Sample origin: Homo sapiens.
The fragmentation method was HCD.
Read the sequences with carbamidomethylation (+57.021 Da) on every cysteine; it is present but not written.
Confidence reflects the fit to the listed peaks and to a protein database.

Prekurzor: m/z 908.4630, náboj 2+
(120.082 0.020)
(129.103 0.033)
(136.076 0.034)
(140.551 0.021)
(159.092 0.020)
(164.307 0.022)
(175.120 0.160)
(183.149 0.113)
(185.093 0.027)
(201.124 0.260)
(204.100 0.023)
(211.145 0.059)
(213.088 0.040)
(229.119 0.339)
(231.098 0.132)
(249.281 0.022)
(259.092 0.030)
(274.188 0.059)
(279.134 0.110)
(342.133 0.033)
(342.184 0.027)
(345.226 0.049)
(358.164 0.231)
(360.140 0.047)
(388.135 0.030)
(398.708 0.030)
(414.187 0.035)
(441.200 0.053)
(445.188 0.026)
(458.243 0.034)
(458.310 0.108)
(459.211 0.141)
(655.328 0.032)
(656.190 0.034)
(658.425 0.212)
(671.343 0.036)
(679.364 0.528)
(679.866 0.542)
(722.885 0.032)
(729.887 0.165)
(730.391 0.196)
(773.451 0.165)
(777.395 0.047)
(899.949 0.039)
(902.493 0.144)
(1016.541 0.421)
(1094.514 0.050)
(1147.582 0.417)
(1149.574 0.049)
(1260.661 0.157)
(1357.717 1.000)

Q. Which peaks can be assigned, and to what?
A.
175.120 y1+ +R
274.188 y2+ +V
345.226 y3+ +A
458.310 y4+ +L
658.425 y6+ +SI
773.451 y7+ +D
902.493 y8+ +E
1016.541 y9+ +N
1147.582 y10+ +M
1260.661 y11+ +L
1357.717 y12+ +P
679.364 y12++
729.887 y13++ +T
229.119 b2+ +VE
358.164 b3+ +E
459.211 b4+ +T
441.200 b4-H2O+
201.124 a2+
899.949 p-NH3++
183.149 PL-CO internal
211.145 PL internal
213.088 ET-H2O internal
231.098 ET internal
259.092 EE internal
342.133 EET-H2O internal
342.184 PLM internal
360.140 EET internal
679.866 y12++ isotope
730.391 y13++ isotope

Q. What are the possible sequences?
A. VEETPLMNEDSILAVR (almost certain)